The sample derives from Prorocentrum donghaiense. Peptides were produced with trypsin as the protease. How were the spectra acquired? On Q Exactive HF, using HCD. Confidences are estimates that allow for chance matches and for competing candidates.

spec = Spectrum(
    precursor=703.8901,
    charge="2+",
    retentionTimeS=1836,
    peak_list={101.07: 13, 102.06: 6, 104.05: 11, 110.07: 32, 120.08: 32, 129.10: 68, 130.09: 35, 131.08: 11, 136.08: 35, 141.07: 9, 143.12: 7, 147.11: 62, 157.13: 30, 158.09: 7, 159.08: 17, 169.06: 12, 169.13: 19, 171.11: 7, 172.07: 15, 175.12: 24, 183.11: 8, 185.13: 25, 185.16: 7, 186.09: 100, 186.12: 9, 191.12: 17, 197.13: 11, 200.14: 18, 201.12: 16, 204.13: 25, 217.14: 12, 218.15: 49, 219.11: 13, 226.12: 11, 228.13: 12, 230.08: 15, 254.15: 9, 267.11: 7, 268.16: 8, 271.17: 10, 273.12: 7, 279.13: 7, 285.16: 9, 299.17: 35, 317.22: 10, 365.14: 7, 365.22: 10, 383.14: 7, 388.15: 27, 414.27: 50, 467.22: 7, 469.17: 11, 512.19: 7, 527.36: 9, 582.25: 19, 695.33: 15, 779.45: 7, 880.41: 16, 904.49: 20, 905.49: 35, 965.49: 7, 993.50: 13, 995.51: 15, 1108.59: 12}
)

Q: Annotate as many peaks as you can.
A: [(110.07, "imm(H)"), (129.10, "y1-H2O"), (130.09, "y1-NH3"), (143.12, "internal-VA-CO"), (147.11, "y1"), (158.09, "a2"), (169.06, "b2-NH3"), (169.13, "internal-PV-CO"), (171.11, "internal-VA"), (186.09, "b2"), (197.13, "internal-PV"), (200.14, "y2-H2O"), (201.12, "y2-NH3"), (218.15, "y2"), (228.13, "internal-NI"), (268.16, "internal-PVA"), (271.17, "a3"), (299.17, "b3"), (317.22, "y3"), (414.27, "y4"), (467.22, "internal-LDTH"), (469.17, "internal-DTHD"), (527.36, "y5"), (880.41, "b8"), (993.50, "b9"), (995.51, "y9"), (1108.59, "y10")]

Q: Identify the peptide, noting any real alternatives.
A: ANILDTHDIPVAK - 0.90